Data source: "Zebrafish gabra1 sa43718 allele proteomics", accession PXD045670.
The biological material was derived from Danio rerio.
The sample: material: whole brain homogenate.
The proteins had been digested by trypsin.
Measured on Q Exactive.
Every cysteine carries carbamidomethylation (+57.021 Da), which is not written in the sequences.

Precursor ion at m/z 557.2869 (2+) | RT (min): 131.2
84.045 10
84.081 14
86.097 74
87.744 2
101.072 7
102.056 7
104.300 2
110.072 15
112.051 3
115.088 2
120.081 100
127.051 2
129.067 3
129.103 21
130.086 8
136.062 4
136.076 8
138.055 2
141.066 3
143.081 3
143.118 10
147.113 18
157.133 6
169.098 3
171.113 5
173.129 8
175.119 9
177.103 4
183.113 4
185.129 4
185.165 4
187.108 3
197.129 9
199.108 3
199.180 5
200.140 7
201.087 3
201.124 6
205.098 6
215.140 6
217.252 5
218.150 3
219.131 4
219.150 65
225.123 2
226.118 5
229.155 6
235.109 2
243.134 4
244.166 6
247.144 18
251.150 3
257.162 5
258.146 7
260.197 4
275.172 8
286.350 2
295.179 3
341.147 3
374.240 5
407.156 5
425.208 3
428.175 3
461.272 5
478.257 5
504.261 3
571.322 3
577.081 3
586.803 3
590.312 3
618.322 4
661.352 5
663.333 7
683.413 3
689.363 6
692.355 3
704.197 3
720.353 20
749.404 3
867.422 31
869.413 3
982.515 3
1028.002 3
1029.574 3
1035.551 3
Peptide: FVFGSDSVQK, 90%
Modified residues: none | Molecular formula: C51H76N12O16 | Monoisotopic mass: 1112.5502 Da | Precursor mass error: +8.1 ppm | Share of listed intensity explained: 53% | Bonds covered: 7 of 9 | Source protein: E3 SUMO-protein ligase RanBP2 isoform X1 (ranbp2, A0AC58GFB4) | Species: Danio rerio | Residues whose order the peaks leave open: F1-V2, S5-D6
Annotated peaks: 147.113 = y1 +K, 275.172 = y2 +Q, 374.240 = y3 +V, 461.272 = y4 +S, 663.333 = y6 +SD, 720.353 = y7 +G, 867.422 = y8 +F, 247.144 = b2 +FV, 129.103 = y1-H2O, 130.086 = y1-NH3, 257.162 = y2-H2O, 258.146 = y2-NH3, 425.208 = y8-H2O^2+, 219.150 = a2, 169.098 = SV-H2O internal, 177.103 = FG-CO internal, 187.108 = SV internal, 205.098 = FG internal, 407.156 = FGSD internal, 84.045 = Imm-Q-NH3, 84.081 = Imm-K-NH3, 101.072 = Imm-Q, 120.081 = Imm-F